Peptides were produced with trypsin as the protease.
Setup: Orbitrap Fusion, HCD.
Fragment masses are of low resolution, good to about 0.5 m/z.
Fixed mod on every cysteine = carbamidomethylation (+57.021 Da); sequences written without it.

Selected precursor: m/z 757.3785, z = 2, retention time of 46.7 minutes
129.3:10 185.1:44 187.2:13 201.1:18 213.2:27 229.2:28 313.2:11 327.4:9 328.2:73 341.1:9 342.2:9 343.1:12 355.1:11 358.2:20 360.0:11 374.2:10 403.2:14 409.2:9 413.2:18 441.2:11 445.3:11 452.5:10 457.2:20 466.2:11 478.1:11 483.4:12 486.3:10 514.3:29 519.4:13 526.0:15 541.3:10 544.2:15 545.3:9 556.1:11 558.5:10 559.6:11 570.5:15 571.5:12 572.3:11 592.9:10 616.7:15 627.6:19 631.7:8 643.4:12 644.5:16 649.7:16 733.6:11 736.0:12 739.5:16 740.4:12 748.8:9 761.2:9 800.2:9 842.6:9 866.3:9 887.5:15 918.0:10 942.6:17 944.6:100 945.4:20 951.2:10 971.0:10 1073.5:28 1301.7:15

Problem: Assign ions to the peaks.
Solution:
374.2: y3
445.3: y4
887.5: y8
944.6: y9
1073.5: y10
1301.7: y12
213.2: b2
328.2: b3
441.2: b4
570.5: b5
627.6: b6
643.4: y6-18
644.5: y6-17
185.1: a2
945.4: y9 13C

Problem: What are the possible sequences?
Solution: {"VIDLEGEPTDAAQR": "99%"}